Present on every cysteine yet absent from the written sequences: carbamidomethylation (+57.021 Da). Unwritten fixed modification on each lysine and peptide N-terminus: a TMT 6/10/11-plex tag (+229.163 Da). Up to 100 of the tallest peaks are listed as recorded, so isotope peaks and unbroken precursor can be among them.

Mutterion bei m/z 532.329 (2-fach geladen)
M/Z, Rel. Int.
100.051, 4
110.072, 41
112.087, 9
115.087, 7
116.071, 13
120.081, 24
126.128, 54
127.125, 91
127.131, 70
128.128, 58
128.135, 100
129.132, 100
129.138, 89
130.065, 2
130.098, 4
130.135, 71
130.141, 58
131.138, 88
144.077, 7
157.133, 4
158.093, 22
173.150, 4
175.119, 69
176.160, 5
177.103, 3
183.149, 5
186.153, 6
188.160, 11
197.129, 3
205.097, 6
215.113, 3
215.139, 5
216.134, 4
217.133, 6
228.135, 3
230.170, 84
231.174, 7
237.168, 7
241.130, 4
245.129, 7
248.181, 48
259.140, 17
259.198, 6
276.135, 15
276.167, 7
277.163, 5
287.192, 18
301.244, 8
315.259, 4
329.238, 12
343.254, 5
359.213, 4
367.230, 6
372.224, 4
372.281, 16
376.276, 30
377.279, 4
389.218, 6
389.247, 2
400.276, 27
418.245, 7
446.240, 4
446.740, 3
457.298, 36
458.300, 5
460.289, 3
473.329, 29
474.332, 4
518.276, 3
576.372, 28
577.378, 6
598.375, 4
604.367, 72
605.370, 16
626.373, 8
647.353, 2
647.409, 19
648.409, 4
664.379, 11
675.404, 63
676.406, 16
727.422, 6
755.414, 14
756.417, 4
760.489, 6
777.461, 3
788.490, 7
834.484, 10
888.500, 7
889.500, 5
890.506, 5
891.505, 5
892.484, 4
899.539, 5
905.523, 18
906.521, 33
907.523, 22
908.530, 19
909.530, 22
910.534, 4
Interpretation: GIGFAITR, probability 0.99
Modified residues: only the fixed ones | Elemental formula: C46[13C]4H83N12[15N]O12 | Matched intensity: 73% | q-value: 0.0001 | Measured neutral mass: 1062.643 Da | Order taken from the database: none
Assignments: 112.087 [imm. R-NH3], 120.081 [imm. F], 126.128 [tag reporter], 127.125 [tag reporter], 127.131 [tag reporter], 128.128 [tag reporter], 128.135 [tag reporter], 129.132 [tag reporter], 129.138 [tag reporter], 130.135 [tag reporter], 130.141 [tag reporter], 131.138 [tag reporter], 158.093 [y1-NH3], 175.119 [y1], 230.170 [whole tag], 231.174 [whole tag 13C], 259.140 [y2-NH3], 259.198 [a1], 276.135 [int GFA], 276.167 [y2], 287.192 [b1], 372.224 [y3-NH3], 372.281 [a2], 389.218 [int IGFA], 389.247 [y3], 400.276 [b2], 457.298 [b3], 458.300 [b3 13C], 460.289 [y4], 576.372 [a4], 577.378 [a4 13C], 604.367 [b4], 605.370 [b4 13C], 647.353 [y6-NH3], 647.409 [a5], 648.409 [a5 13C], 664.379 [y6], 675.404 [b5], 676.406 [b5 13C], 760.489 [a6], 777.461 [y7], 788.490 [b6]

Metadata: The origin of the sample is Mus musculus. Recorded for this sample: material: skeletal muscle. The protease used was trypsin. Instrument = Q Exactive HF.